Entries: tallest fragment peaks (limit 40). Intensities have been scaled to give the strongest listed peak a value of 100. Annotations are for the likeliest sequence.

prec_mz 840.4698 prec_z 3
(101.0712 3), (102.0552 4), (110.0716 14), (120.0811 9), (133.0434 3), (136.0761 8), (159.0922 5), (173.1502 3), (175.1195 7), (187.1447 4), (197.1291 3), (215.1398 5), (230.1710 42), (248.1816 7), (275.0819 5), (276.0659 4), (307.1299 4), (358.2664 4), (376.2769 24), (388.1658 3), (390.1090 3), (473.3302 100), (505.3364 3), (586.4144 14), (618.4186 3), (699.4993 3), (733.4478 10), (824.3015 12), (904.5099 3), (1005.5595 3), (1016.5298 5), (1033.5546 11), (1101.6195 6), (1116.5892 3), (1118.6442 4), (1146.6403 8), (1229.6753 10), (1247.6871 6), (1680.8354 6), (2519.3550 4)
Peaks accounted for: 376.2769 is y1 | 473.3302 is y2 | 586.4144 is y3 | 699.4993 is y4 | 358.2664 is b1 | 505.3364 is b2 | 618.4186 is b3 | 733.4478 is b4 | 904.5099 is b6 | 1033.5546 is b7 | 1146.6403 is b8 | 1247.6871 is b9 | 1016.5298 is b7-NH3 | 1229.6753 is b9-H2O | 1005.5595 is a7 | 1118.6442 is a8 | 187.1447 is int(LT-CO) | 197.1291 is int(LT-H2O) | 215.1398 is int(LT) | 275.0819 is int(C[Carbamidomethyl]N) | 276.0659 is int(DC[Carbamidomethyl]) | 388.1658 is int(C[Carbamidomethyl]NL) | 390.1090 is int(DC[Carbamidomethyl]N) | 102.0552 is imm E | 120.0811 is imm F | 133.0434 is imm C(cam) | 230.1710 is tag ion
Candidates, best first:
1. [TMT6plex]-KFLDGNELTLADC[Carbamidomethyl]NLLPK[TMT6plex] (0.50)
2. K[TMT6plex]FLDGNELTLADC[Carbamidomethyl]NLLPK[TMT6plex] (0.50)
Localization is not certain.
Species: Homo sapiens | Neutral mass: 2518.388 Da

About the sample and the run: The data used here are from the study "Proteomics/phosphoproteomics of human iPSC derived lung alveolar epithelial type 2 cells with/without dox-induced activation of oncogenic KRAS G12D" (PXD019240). The sample analysed here came from Homo sapiens. Human iPSC-derived alveolar epithelial type 2 cells (iAEC2s) engineered with a doxycycline-inducible oncogenic KRAS G12D cassette were used to model the earliest events of lung adenocarcinoma initiation. Dox-exposed and vehicle-exposed cells were compared by TMT-labelled deep proteomics and phosphoproteomics; all eight samples were pooled in one TMT set, so every run holds both conditions. The protease used was trypsin. For these measurements the instrument was Q Exactive HF-X. Fragments with a clear isotope pattern were recalculated as singly charged ions.